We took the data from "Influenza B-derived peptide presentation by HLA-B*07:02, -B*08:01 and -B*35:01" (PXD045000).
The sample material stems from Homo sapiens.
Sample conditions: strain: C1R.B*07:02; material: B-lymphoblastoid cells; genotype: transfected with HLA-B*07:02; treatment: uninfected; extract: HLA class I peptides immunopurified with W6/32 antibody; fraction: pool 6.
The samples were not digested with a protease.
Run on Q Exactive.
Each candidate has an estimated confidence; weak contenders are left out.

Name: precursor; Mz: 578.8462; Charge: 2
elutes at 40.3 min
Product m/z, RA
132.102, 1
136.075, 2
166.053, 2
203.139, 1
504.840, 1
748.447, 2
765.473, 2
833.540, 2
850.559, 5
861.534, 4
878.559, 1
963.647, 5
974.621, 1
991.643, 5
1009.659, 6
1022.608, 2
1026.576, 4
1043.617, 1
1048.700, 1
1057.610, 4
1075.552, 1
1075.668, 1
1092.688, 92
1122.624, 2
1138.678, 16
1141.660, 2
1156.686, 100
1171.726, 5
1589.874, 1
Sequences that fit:
#1 IPRLREILM[Oxidation] (prob. 90%)
Theoretical neutral mass: 1155.6798 Da; Error: -1.7 ppm; Bonds covered: 4 of 8; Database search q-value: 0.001; Source protein: DNA-directed RNA polymerase I subunit RPA1 (POLR1A, O95602); Order not shown by the fragments: P2-E6
Explained peaks: 1156.686: prec+; 850.559: a7+; 991.643: b8+; 963.647: a8+; 861.534: b7-NH3+; 1026.576: y8-NH3+; 748.447: b6-NH3+; 765.473: b6+; 166.053: y1+; 878.559: b7+; 974.621: b8-NH3+; 1043.617: y8+